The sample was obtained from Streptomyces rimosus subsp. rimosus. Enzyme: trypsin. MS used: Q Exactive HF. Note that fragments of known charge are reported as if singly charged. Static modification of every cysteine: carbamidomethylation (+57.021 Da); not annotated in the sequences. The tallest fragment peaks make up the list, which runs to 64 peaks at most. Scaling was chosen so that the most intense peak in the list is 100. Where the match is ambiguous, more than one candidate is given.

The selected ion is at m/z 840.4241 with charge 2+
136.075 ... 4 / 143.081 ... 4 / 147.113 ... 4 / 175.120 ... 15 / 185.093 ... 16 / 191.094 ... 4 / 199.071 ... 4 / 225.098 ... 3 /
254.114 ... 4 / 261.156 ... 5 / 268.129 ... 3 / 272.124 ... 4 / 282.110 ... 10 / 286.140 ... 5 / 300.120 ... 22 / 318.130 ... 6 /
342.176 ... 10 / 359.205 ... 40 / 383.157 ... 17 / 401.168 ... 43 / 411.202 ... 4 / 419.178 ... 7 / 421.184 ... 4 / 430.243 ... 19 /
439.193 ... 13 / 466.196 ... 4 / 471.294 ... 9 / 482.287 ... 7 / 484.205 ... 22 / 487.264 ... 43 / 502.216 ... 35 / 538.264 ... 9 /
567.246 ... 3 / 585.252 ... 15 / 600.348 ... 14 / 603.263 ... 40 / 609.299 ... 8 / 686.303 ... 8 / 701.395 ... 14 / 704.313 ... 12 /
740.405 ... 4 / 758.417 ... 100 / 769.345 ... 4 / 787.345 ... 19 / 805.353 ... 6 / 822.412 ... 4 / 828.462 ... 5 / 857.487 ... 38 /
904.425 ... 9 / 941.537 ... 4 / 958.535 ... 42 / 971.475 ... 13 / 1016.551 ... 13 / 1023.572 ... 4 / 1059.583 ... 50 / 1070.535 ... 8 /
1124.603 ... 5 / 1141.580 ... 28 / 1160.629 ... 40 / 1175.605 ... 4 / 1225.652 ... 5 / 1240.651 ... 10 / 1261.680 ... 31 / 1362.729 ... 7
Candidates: {"(ac)-SSTTTTTTVGTIGAPSR": "99%"}
Modified residues: acetylation on the N-terminus; Calculated monoisotopic mass: 1678.8374 Da; Explained intensity: 69%; Bonds covered: 13 of 16; Source protein: Lipid II flippase FtsW (ftsW2, A0ABY3Z266); Protein positions: 2-18; Species: Streptomyces rimosus; Order taken from the database: S1-T3, P15-S16
Interpreted peaks: y1 (175.120), PS internal (185.093), b2-H2O (199.071), b3-H2O (300.120), b3 (318.130), y3-NH3 (342.176), y3 (359.205), b4-H2O (401.168), b4 (419.178), y4 (430.243), y5 (487.264), b5-H2O (502.216), y6 (600.348), b6-H2O (603.263), y7 (701.395), b7-H2O (704.313), y8-H2O (740.405), y8 (758.417), b8-H2O (805.353), y9 (857.487), b9-H2O (904.425), y10 (958.535), y11 (1059.583), y12 (1160.629), y13 (1261.680), y14 (1362.729)